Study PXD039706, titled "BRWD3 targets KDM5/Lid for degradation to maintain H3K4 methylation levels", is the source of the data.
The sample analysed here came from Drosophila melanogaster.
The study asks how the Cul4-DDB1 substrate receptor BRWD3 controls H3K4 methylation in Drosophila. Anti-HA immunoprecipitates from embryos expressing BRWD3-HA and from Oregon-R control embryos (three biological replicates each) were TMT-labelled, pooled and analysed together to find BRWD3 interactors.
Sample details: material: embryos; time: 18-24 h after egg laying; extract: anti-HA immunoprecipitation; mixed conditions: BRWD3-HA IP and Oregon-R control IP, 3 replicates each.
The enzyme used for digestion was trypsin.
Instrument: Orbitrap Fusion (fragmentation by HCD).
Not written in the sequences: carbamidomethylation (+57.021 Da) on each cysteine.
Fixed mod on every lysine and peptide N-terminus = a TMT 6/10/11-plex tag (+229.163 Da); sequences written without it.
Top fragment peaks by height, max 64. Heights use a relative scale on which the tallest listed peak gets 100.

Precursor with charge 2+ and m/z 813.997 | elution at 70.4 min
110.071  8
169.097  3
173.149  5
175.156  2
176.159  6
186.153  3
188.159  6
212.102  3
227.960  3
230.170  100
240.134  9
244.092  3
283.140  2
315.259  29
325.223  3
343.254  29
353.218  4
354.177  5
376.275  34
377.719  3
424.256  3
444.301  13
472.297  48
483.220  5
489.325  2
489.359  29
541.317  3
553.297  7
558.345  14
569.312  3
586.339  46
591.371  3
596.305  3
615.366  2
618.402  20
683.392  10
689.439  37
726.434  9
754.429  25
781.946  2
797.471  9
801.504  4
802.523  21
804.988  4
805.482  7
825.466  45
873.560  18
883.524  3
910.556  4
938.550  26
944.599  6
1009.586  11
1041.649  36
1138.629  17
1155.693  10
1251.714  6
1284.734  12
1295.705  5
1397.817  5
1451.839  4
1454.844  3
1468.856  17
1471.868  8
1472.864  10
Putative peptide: IENPAAIAELK
Confidence: 0.99
Other possibilities: nothing close
Formula: C68[13C]8H129N15[15N]2O21
Intensity explained: 86%
Bonds covered: 10 of 10
Measured neutral mass: 1625.979 Da
Order taken from the database: none
Assigned peaks: 376.275: y1 | 489.359: y2 | 618.402: y3 | 689.439: y4 | 802.523: y5 | 873.560: y6 | 944.599: y7 | 1041.649: y8 | 1155.693: y9 | 1284.734: y10 | 343.254: b1 | 472.297: b2 | 586.339: b3 | 683.392: b4 | 754.429: b5 | 825.466: b6 | 938.550: b7 | 1009.586: b8 | 1138.629: b9 | 1251.714: b10 | 569.312: b3-NH3 | 315.259: a1 | 444.301: a2 | 558.345: a3 | 726.434: a5 | 797.471: a6 | 910.556: a7 | 804.988: precursor-H2O 2+ | 805.482: precursor-NH3 2+ | 169.097: internal PA | 212.102: internal NP | 240.134: internal PAA | 244.092: internal EN | 283.140: internal NPA | 353.218: internal PAAI | 354.177: internal NPAA | 424.256: internal PAAIA | 553.297: internal PAAIAE | 230.170: intact tag